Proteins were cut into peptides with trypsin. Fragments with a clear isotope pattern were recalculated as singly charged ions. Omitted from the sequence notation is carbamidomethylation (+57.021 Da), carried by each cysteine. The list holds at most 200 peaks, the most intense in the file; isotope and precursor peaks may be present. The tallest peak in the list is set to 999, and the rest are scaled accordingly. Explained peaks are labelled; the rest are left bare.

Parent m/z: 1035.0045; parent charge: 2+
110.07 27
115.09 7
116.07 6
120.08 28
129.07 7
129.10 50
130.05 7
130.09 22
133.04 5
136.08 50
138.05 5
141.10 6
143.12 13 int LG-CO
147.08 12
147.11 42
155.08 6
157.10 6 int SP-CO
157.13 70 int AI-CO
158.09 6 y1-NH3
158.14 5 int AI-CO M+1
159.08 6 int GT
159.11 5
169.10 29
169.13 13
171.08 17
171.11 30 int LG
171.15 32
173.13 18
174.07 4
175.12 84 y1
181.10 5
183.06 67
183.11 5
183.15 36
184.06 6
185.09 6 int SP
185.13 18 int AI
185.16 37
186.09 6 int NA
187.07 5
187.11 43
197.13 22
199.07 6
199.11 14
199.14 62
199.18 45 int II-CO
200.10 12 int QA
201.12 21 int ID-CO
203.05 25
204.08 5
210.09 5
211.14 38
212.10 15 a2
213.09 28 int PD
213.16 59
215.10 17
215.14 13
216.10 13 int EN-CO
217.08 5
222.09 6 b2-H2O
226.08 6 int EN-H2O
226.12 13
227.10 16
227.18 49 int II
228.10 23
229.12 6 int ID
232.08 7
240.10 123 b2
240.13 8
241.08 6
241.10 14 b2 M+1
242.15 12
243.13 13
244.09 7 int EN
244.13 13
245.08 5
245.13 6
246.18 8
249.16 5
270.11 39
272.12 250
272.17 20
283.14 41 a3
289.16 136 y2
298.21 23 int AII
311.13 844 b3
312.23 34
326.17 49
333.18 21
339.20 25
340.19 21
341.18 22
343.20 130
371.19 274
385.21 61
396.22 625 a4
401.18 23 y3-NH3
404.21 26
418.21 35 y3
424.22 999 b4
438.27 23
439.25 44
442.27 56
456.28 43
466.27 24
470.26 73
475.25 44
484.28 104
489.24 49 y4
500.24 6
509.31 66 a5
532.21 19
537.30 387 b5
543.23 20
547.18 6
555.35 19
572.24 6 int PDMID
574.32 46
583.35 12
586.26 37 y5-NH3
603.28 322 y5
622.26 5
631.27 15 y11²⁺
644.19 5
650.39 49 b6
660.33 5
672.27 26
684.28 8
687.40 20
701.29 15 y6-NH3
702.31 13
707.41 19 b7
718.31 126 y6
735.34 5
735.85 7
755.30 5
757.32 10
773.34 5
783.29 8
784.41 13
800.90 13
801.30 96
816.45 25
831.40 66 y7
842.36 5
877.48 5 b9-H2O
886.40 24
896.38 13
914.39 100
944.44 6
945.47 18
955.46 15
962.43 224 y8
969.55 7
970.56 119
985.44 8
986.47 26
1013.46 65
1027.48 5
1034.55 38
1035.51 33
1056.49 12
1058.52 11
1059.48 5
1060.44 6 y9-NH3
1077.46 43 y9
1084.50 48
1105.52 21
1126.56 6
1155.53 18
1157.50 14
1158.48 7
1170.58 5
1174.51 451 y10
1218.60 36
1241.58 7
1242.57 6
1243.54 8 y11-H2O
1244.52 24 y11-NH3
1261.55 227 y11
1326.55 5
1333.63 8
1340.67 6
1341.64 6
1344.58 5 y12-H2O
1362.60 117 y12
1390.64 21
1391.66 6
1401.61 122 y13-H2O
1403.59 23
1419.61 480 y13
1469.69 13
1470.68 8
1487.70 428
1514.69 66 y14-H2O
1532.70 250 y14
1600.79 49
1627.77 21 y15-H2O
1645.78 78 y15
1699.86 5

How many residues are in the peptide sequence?
Number of residues: 19.

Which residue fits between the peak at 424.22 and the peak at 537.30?
The match is leucine or isoleucine (L/I): gap 113.08, residue mass 113.08.

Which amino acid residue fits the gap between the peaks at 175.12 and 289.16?
Taking the difference yields 114.04, in agreement with asparagine (N), residue mass 114.04.

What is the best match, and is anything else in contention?
(-17.03)-QQAIILGTSPDMIDNAENR
Assignment confidence: near certain
Competing matches: none close

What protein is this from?
Beta-galactosidase (SFRICE_014378, A0A2H1WN59, Spodoptera frugiperda), residues 1737 to 1755; the same sequence is also encoded elsewhere (other genes: 2).

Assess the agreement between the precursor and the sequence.
The calculated m/z is 1035.0020, so the error is +2.4 ppm.

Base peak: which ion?
The peak at m/z 424.22 comes from b4, that is, the first 4 residues (QQAI), charge 1+.

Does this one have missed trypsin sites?
Missed cleavages: none.